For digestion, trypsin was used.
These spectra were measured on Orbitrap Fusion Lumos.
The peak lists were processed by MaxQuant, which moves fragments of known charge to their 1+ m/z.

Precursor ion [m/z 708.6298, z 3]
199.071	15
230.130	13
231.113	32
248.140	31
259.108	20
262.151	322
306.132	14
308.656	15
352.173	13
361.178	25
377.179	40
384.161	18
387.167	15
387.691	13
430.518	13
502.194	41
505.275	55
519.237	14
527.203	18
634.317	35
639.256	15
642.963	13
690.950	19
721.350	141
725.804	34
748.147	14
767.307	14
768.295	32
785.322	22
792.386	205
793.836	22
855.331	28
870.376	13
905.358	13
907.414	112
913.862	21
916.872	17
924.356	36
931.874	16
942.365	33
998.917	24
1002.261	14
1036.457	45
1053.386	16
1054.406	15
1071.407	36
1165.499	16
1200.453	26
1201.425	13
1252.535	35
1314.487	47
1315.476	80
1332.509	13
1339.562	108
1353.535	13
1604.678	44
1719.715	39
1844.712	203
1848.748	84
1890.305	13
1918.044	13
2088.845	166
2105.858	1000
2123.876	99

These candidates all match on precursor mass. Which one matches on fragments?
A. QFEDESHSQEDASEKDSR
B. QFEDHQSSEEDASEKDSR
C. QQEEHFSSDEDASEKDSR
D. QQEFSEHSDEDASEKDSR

Option B. Matched b and y ions stand at 14 for A, 18 for B, 11 for C and 11 for D.

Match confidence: confident, 99%
Matched peaks:
262.151: y2
377.179: y3
505.275: y4
634.317: y5
721.350: y6
361.178: y6 2+
792.386: y7
907.414: y8
1036.457: y9
1165.499: y10
1252.535: y11
1339.562: y12
1604.678: y14
1719.715: y15
1848.748: y16
785.322: b6
1332.509: b11
931.874: b16 2+
308.656: y5-H2O 2+
352.173: y6-H2O 2+
387.691: y7-H2O 2+
725.804: y13-NH3 2+
793.836: y14-H2O 2+
259.108: b2-NH3
387.167: b3-H2O
502.194: b4-H2O
639.256: b5-H2O
767.307: b6-H2O
768.295: b6-NH3
384.161: b6-H2O 2+
855.331: b7-NH3
942.365: b8-NH3
1071.407: b9-NH3
1200.453: b10-NH3
1314.487: b11-H2O
1315.476: b11-NH3
1844.712: b16-H2O
248.140: a2
2123.876: precursor